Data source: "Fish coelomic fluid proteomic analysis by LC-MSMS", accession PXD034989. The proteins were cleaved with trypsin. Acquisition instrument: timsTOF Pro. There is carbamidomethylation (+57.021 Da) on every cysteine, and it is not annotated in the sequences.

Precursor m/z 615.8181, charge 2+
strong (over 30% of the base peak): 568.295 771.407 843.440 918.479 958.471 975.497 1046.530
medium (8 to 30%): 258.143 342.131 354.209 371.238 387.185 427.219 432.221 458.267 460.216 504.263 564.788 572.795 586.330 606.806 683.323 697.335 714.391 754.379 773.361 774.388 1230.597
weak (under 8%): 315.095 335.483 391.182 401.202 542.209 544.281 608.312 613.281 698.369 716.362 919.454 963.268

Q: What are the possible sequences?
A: SPAGFGQQSPVR, fairly confident

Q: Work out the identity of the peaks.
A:
- 371.238: y3
- 458.267: y4
- 586.330: y5
- 714.391: y6
- 771.407: y7
- 918.479: y8
- 975.497: y9
- 1046.530: y10
- 460.216: b5
- 773.361: b8
- 354.209: y3-NH3
- 754.379: y7-NH3
- 958.471: y9-NH3
- 432.221: a5
- 606.806: prec-H2O^2

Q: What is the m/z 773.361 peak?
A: The peak at m/z 773.361 comes from b8, that is, the first 8 residues (SPAGFGQQ), charge 1+.

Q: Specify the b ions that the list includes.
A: b5 and b8.

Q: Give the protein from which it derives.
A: Hornerin isoform X1 (LOC113068310, A0A6P6MJ87, Carassius auratus), residues 671 to 682.

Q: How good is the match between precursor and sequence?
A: Calc. m/z 615.8149, error +5.2 ppm.